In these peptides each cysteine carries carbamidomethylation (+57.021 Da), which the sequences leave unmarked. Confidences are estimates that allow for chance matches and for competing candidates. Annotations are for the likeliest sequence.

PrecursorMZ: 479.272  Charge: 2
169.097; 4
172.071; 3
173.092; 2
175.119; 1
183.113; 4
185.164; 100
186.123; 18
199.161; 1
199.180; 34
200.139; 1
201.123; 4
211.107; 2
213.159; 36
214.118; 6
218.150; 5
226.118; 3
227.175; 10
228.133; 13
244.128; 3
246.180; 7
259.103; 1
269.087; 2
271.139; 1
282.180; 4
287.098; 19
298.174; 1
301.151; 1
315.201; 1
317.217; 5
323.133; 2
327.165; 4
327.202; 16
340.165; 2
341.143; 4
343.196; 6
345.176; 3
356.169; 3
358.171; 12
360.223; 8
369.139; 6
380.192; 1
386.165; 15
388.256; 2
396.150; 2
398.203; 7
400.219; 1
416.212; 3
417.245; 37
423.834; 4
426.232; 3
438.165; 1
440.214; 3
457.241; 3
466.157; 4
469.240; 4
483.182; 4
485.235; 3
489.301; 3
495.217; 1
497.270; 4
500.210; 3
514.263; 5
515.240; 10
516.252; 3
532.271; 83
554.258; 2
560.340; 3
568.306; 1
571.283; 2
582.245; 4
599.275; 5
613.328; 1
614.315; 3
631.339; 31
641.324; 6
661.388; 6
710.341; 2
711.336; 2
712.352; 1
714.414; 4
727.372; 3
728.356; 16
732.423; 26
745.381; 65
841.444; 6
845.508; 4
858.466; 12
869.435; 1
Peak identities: y2 (246.18), y3 (360.22), y4 (417.25), y5 (532.27), y6 (631.34), y7 (745.38), y8 (858.47), b2 (213.16), b3 (327.20), y3-17 (343.20), y4-17 (400.22), y5-17 (515.24), y6-17 (614.32), y7-17 (728.36), y8-17 (841.44), a2 (185.16), int GN (172.07), int NV-28 (186.12), int LN-28 (200.14), int NV (214.12), int LN (228.13), int GNV (271.14), int N[+0.9840]GN (287.10), int NVN[+0.9840]G (386.17)
Peptide: VLNVN[+0.9840]GNVK
Probability: 99%
Formula: C41H72N12O14 | Monoisotopic mass: 956.5291 Da | Matched intensity: 66% | Bond coverage: 7 of 8 | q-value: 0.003

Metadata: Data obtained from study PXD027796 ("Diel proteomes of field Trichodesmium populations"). Experimental condition: organism: Trichodesmium; material: colonies of mixed morphology; setting: open ocean surface, subtropical Atlantic; extract: SDS protein extract, tryptic digest. The digesting enzyme was trypsin. Acquisition was done on Q Exactive HF.